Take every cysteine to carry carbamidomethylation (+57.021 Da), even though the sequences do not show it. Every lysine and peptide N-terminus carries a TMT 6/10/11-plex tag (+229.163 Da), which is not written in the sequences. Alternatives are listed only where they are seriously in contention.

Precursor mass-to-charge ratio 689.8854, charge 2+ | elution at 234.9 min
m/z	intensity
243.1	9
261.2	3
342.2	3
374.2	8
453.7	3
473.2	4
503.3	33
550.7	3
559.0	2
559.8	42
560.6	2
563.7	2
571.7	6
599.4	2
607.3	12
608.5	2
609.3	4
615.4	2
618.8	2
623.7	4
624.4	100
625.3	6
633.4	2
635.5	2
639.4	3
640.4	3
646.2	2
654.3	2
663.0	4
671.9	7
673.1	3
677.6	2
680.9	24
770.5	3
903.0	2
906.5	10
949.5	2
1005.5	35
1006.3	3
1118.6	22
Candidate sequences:
1. EYSPSLVLEL (99%)
Modifications: only the fixed ones | Chemical formula: C61[13C]4H104N11[15N]O20 | Calculated mass: 1377.7594 Da | Protein's organism: Rattus norvegicus | Precursor neutral mass: 1377.756 Da | Residues whose order the peaks leave open: E1-S3, P4-L6, E9-L10
Identified fragments: 243.1: y2-18 | 261.2: y2 | 374.2: y3 | 473.2: y4 | 609.3: b3 | 680.9: p-18(2+) | 770.5: y7 | 906.5: b6 | 1005.5: b7 | 1006.3: b7 iso1 | 1118.6: b8

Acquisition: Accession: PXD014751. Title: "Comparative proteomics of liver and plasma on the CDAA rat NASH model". Sample origin: Rattus norvegicus. Sample conditions: strain: Han Wistar (RjHan:WI); time: 12 weeks on diet; diet: CDAA and CSAA animals mixed in one TMT plex. Enzyme used for proteolysis: trypsin. The spectra come from Orbitrap Fusion Lumos, and fragmentation was by CID. Fragments were measured at unit resolution, so match them within 0.5 m/z.